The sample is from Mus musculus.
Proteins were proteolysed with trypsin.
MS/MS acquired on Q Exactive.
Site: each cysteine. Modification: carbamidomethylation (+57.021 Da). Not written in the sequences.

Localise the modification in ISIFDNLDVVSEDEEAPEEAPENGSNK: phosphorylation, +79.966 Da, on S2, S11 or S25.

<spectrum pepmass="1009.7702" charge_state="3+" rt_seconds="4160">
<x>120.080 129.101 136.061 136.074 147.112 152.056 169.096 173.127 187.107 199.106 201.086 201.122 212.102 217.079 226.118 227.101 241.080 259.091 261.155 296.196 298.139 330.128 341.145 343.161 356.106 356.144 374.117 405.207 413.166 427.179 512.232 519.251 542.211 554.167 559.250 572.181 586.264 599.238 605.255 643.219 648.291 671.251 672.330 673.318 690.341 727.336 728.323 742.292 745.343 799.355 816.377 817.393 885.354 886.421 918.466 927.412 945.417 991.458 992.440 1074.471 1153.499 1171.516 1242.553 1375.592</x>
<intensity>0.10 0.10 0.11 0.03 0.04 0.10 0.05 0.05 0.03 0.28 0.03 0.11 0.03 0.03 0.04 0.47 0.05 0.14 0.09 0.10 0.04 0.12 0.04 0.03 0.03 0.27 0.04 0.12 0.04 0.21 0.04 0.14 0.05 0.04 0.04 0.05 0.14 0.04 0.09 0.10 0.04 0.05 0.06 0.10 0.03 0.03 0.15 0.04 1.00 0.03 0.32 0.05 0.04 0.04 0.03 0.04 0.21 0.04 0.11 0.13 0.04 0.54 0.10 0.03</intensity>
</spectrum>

Ion(s) b2 at 201.122 and b6 at 690.341: match for S11, no match for S2. y7 at 745.343, y8 at 816.377 and y11 at 1171.516 can be explained by S11 but not by S25. The site turns out to be S11: ISIFDNLDVVS(ph)EDEEAPEEAPENGSNK.

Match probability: 99%
Labelled peaks:
120.08 → immonium F
129.10 → y1-H2O
147.11 → y1
169.10 → int. AP
173.13 → a2
199.11 → int. PE-CO
201.09 → int. EA
201.12 → b2
227.10 → int. PE
241.08 → int. EE-H2O
259.09 → int. EE
261.16 → y2
296.20 → b3-H2O
298.14 → int. EAP
330.13 → int. EEA
341.15 → int. PEN
343.16 → int. DNL
356.11 → int. EDE-H2O
356.14 → int. PEE
374.12 → int. EDE
405.21 → y4
427.18 → int. EEAP
519.25 → y5
586.26 → y11++
599.24 → int. PENGSN
648.29 → y6
672.33 → b6-H2O
673.32 → b6-NH3
690.34 → b6
727.34 → y7-H2O
728.32 → y7-NH3
745.34 → y7
799.36 → y8-NH3
816.38 → y8
927.41 → y9-H2O
945.42 → y9
1074.47 → y10
1153.50 → y11-H2O
1171.52 → y11
1242.55 → y12